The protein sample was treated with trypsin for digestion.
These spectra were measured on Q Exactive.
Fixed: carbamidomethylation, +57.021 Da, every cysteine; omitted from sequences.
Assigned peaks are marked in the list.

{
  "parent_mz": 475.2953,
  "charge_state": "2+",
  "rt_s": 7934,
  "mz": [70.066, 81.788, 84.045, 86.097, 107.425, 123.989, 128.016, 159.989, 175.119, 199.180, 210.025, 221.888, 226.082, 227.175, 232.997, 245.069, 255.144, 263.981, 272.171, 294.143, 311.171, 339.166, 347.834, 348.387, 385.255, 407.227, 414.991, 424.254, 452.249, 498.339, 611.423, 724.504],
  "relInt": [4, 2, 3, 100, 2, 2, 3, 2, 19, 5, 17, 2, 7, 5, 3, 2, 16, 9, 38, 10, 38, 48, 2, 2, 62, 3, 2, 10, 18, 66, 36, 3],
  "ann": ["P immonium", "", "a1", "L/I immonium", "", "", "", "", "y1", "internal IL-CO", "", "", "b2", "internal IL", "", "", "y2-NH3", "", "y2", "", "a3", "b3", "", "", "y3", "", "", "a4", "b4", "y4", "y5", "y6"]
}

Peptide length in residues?
Its length is 8 residues.

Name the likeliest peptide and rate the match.
1. (pyro)-QNILLLPR: 99%

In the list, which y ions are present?
y1, y2, y3, y4, y5 and y6.